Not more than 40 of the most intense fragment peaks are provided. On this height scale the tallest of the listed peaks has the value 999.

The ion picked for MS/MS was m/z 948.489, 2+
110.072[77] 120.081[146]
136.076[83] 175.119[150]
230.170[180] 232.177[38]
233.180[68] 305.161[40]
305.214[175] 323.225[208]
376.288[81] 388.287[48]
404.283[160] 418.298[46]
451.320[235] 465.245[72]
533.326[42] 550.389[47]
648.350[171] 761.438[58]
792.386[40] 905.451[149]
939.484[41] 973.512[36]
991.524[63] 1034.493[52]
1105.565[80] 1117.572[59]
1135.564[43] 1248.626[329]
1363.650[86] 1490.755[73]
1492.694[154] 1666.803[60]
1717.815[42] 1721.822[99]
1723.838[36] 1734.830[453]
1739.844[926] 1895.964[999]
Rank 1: [TMTpro]-VEN[Deamidated]LTEGSIYYFR
Estimated confidence: very strong, 99%
Competing matches: n/a
Modifications: a TMTpro tag on the N-terminus and deamidation on N3
Molecular formula: C81[13C]7H131N17[15N]2O27
Monoisotopic mass: 1894.9637 Da
Cleavages seen: 7 of 12
Protein's organism: Python bivittatus
Fragment ions:
120.08: imm F
136.08: imm Y
175.12: y1
305.16: y2-NH3
305.21: cleaved tag
376.29: a1
404.28: b1
533.33: b2
648.35: b3
761.44: b4
905.45: y7
939.48: p-H2O²⁺
973.51: b6-H2O
991.52: b6
1034.49: y8
1117.57: b8-H2O
1248.63: y10
1363.65: y11
1492.69: y12
1895.96: p

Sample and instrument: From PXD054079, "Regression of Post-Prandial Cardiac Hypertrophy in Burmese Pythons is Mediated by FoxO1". The sample was prepared from Python bivittatus. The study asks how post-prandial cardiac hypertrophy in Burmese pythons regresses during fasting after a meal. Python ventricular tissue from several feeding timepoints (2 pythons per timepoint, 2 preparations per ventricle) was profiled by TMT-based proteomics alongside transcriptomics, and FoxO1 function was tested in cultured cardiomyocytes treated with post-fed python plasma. The sample: material: heart ventricle tissue; mixed: pooled feeding timepoints (TMT multiplex). The digestion used trypsin. These spectra were measured on Q Exactive HF-X. Where isotope peaks gave a fragment's charge, it was converted to its singly charged m/z.